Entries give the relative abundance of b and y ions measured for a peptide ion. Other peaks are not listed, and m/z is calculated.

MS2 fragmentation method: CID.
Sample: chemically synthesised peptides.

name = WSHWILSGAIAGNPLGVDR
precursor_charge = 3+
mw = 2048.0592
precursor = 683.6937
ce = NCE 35
         m/z     Relative   annotation
     290.146           10           y2
     328.690           15         y6++
     385.711            5         y7++
     389.214            4           y3
     411.178            3           b3
     446.236           19           y4
     449.741           12         y9++
     455.732            2         b7++
     484.243            1         b8++
     506.283           19        y10++
     519.761           23         b9++
     541.801            7        y11++
     559.320            5           y5
     570.312            7        y12++
     576.303           40        b10++
     597.257            3           b4
     611.822           83        b11++
     613.828            6        y13++
     640.333           17        b12++
     656.373           67           y6
     670.370            7        y14++
     697.354           19        b13++
     710.341            8           b5
     726.912            2        y15++
     745.881            6        b14++
     770.416           25           y7
     802.423           14        b15++
     819.952            2        y16++
     823.425            6           b6
     827.437          100           y8
     830.933            4        b16++
     880.468           26        b17++
     888.481            5        y17++
     898.474           42           y9
     910.457            5           b7
     931.997            1        y18++
     937.981            1        b18++
     967.478            4           b8
    1011.558            7          y10
    1038.516           21           b9
    1151.600            8          b10
    1222.637            2          b11
    1279.658            2          b12
    1393.701            2          b13

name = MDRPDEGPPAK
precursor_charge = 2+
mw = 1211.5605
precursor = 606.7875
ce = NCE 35
         m/z     Relative   annotation
     247.075            1           b2
     315.203           10           y3
     401.163            2         b7++
     403.176           18           b3
     405.703            2         y8++
     412.255           16           y4
     449.690           16         b8++
     469.277           51           y5
     483.754          100         y9++
     498.216           16         b9++
     500.229            2           b4
     533.735            6        b10++
     541.267            3        y10++
     598.320           87           y6
     615.255           80           b5
     713.346            2           y7
     744.298           51           b6
     801.320           32           b7
     810.399           26           y8
     898.372           12           b8
     995.425            2           b9
    1066.462           30          b10

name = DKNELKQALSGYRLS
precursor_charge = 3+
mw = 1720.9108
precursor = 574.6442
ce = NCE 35
         m/z     Relative   annotation
     244.129            5           b2
     341.680            4         y6++
     358.172            3           b3
     375.235            3           y3
     398.222            2         y7++
     428.730            3         b7++
     433.740            1         y8++
     464.248            9         b8++
     487.215            6           b4
     497.769            7         y9++
     520.790           17         b9++
     538.298           16           y4
     561.817            6        y10++
     564.306           10        b10++
     592.817            2        b11++
     595.320           36           y5
     600.299           13           b5
     618.359           19        y11++
     674.349            5        b12++
     682.352          100           y6
     728.394            8           b6
     739.902           60        y13++
     752.399            5        b13++
     795.436           21           y7
     808.941            6        b14++
     856.452            2           b7
     866.473           11           y8
     927.489            4           b8
     994.532            3           y9
    1040.573            2           b9

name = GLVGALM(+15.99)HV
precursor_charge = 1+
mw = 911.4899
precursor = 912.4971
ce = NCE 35
         m/z     Relative   annotation
     255.145            1           y2
     398.240            2           b5
     402.181           30           y3
     511.324            8           b6
     515.265           13           y4
     586.302            9           y5
     643.323           49           y6
     658.359           26           b7
     742.392           35           y7
     795.418          100           b8

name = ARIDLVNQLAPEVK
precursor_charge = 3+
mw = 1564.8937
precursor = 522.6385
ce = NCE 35
         m/z     Relative   annotation
     228.146            1           b2
     236.642            3         y4++
     246.181            5           y2
     272.160            1         y5++
     328.703            4         y6++
     334.708            9         b6++
     375.224            1           y3
     391.730           16         b7++
     392.732           14         y7++
     449.753           60         y8++
     456.257           88           b4
     472.277           51           y4
     499.287           18         y9++
     512.301           59         b9++
     543.314          100           y5
     547.819           33        b10++
     555.830            2        y10++
     569.341           14           b5
     596.346            4        b11++
     613.343            3        y11++
     656.398           57           y6
     660.867            6        b12++
     668.409           79           b6
     669.885           54        y12++
     710.401           19        b13++
     782.452            9           b7
     784.456           13           y7
     898.499            6           y8
     910.510           13           b8
    1094.632            2          b10

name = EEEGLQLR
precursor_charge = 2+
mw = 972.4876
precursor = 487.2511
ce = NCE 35
         m/z     Relative   annotation
     175.119           10           y1
     259.092            3           b2
     288.203           49           y2
     358.208           15         y6++
     388.135            2           b3
     416.262          100           y3
     529.346            9           y4
     558.241            2           b5
     586.367           27           y5
     686.299            3           b6
     715.410           12           y6
     799.383            1           b7

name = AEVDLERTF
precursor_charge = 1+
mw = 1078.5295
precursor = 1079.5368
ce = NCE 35
         m/z     Relative   annotation
     415.182            1           b4
     423.235           16           y3
     528.266            2           b5
     552.278            3           y4
     657.309            3           b6
     665.362          100           y5
     780.389            5           y6
     813.410           22           b7
     879.457           58           y7
     914.458            9           b8

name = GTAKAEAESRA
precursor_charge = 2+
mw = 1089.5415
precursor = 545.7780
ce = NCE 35
         m/z     Relative   annotation
     159.076            3           b2
     230.114            2           b3
     246.156            2           y2
     333.188           42           y3
     358.208           11           b4
     367.177            1         y7++
     423.204            3         b9++
     429.246           12           b5
     431.225           30         y8++
     462.231           11           y4
     466.743           24         y9++
     501.254           42        b10++
     517.267           12        y10++
     533.268           32           y5
     558.288           12           b6
     629.325            5           b7
     662.310           57           y6
     733.348          100           y7
     758.368           34           b8
     845.400            3           b9
     861.442            6           y8
     932.480            3           y9